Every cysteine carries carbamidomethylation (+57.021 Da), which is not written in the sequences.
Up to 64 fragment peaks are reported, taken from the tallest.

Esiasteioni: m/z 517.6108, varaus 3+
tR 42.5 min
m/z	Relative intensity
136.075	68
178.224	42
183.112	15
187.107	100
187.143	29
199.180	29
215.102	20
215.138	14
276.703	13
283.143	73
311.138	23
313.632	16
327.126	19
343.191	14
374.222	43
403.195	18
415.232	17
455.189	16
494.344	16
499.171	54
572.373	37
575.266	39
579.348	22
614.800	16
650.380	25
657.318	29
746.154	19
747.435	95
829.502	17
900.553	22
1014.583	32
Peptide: DVAGKDAFPASFVVK [90%]
Mods: none; Elemental formula: C72H111N17O21; Monoisotopic mass: 1549.8140 Da; Error: -2.2 ppm; Matched intensity: 36%; Cleavages seen: 5 of 14; Protein: Cell division protein FtsX (MSMEG_2090, A0QU62); Organism: Mycolicibacterium smegmatis
Assignments:
  187.107 a2
  215.102 b2
  374.222 y7++
  403.195 int. FPAS
  579.348 y5
  650.380 y6
  657.318 b7
  747.435 y7

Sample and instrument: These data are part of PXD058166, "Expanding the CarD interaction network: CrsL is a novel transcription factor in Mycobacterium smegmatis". Sample species: Mycolicibacterium smegmatis. The sample: material: cells; genotype: CarD-FLAG; treatment: anhydrotetracycline induction; dose: 1 ng/mL anhydrotetracycline; time: stationary phase (24 h); medium: Middlebrook 7H9 with 0.2% glycerol and 0.05% Tween 80; extract: anti-FLAG immunoprecipitation eluate. Digestion protease: trypsin. Instrument: Orbitrap Fusion Lumos (fragmentation by HCD).